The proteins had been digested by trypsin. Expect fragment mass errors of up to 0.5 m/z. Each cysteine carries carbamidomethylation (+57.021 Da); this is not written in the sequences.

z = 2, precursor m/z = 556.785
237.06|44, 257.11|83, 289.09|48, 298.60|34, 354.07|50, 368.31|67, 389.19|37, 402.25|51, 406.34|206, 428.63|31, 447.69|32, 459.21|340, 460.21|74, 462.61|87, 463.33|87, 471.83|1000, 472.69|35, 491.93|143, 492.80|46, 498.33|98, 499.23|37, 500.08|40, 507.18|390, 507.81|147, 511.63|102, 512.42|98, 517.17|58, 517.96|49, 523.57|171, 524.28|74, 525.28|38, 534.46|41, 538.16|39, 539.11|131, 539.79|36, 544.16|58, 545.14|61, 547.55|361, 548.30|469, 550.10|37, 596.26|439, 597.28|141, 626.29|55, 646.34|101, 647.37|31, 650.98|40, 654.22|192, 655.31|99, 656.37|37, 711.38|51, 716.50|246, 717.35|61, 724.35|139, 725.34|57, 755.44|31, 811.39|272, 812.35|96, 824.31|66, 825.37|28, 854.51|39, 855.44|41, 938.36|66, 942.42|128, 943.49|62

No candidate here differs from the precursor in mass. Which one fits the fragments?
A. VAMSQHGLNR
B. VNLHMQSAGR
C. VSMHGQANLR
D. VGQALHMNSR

A, which is VAMSQHGLNR.

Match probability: 0.99
What each peak is: 289.09 [y2]; 402.25 [y3]; 459.21 [y4]; 596.26 [y5]; 298.60 [y5++]; 724.35 [y6]; 811.39 [y7]; 406.34 [y7++]; 942.42 [y8]; 471.83 [y8++]; 507.18 [y9++]; 389.19 [b4]; 517.17 [b5]; 654.22 [b6]; 711.38 [b7]; 824.31 [b8]; 938.36 [b9]; 498.33 [y9-H2O++]; 500.08 [b5-NH3]; 626.29 [a6]; 547.55 [parent-H2O++]; 460.21 [y4 isotope]; 597.28 [y5 isotope]; 655.31 [b6 isotope]; 725.34 [y6 isotope]; 812.35 [y7 isotope]; 825.37 [b8 isotope]; 943.49 [y8 isotope]